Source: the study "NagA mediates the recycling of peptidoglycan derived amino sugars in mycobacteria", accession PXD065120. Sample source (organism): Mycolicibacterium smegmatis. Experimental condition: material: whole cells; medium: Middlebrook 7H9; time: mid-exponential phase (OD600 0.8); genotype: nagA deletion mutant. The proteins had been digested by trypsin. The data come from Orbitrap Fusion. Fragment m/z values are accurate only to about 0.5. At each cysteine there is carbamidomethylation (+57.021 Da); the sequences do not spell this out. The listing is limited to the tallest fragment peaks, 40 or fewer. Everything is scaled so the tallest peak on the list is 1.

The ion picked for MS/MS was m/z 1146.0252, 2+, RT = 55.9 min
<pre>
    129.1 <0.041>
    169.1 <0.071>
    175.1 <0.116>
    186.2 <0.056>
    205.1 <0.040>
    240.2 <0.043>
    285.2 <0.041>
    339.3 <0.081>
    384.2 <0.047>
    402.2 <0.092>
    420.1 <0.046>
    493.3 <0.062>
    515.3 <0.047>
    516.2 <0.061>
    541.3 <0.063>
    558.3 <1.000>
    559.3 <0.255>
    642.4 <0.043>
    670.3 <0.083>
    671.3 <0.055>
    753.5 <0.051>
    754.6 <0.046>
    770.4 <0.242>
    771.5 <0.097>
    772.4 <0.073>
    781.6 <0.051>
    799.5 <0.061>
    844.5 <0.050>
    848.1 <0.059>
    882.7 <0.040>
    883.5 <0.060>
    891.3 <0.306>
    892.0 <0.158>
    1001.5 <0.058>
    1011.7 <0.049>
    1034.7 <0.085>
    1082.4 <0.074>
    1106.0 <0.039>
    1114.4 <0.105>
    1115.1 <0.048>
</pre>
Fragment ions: 175.1 (y1); 558.3 (y5); 770.4 (y7); 883.5 (y8); 205.1 (b2); 420.1 (b4); 670.3 (b6); 799.5 (b7); 1001.5 (b9); 541.3 (y5-NH3); 753.5 (y7-NH3); 402.2 (b4-H2O); 515.3 (b5-H2O); 516.2 (b5-NH3); 642.4 (a6); 559.3 (y5 iso1); 771.5 (y7 iso1)
Call: GFQSIHESDM[Oxidation]M[Oxidation]LLPDPNTAR
Estimated probability: 90%
Elemental formula: C96H151N27O34S2
Calculated mass: 2290.0358 Da
Mass error: +0.0 ppm
Explained intensity: 59%
Bonds covered: 9 of 19
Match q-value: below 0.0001
Protein match: Glutamine synthetase (glnA, A0R079)
Residues: 60-79
Organism: Mycolicibacterium smegmatis
Measured neutral mass: 2290.036 Da
Order not shown by the fragments: G1-F2, Q3-S4, I5-H6, S8-D9, M10-L12, P14-D15, P16-A19